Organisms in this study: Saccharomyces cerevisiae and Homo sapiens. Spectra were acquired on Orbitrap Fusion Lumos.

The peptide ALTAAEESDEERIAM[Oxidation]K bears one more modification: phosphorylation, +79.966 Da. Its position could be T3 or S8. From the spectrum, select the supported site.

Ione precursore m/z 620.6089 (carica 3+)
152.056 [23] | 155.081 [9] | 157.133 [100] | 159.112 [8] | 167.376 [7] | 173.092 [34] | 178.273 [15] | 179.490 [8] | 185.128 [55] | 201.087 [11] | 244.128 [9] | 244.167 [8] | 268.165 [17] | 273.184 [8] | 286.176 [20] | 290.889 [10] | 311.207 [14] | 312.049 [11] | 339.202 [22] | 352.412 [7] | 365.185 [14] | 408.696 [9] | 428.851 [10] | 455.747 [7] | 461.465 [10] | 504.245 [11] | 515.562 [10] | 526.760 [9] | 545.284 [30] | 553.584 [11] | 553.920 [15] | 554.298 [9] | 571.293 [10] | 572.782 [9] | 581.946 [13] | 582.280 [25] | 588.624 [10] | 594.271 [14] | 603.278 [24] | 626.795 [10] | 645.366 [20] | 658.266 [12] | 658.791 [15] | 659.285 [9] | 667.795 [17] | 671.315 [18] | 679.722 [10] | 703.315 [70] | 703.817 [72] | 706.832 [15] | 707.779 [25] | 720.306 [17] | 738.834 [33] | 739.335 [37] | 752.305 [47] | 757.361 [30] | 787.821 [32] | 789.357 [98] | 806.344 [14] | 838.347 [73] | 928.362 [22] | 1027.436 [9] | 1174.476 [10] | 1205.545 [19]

With the modification at S8, the peptide reads ALTAAEES[Phospho]DEERIAM[Oxidation]K. The assignment to S8 agrees with b3 at 286.176, y12(2+) at 752.305 and y13(2+) at 787.821, while the assignment to T3 does not.

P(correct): 0.99
Ions assigned:
y3	365.185
y8(2+)	504.245
y9	1174.476
y12(2+)	752.305
y13(2+)	787.821
y14(2+)	838.347
b2	185.128
b3	286.176
y10-H3PO4	1205.545
y10-H3PO4(2+)	603.278
y11-H3PO4(2+)	667.795
y11-H2O(2+)	707.779
y12-H3PO4(2+)	703.315
y12-CH4SO(2+)	720.306
y13-H3PO4(2+)	738.834
y14-H3PO4(2+)	789.357
y14-CH4SO(2+)	806.344
b3-H2O	268.165
b4-H2O	339.202
a2	157.133
int(TA-H2O)	155.081
int(TA)	173.092
int(AE)	201.087
int(TAA)	244.128
y12-H3PO4(2+) iso1	703.817
y13-H3PO4(2+) iso1	739.335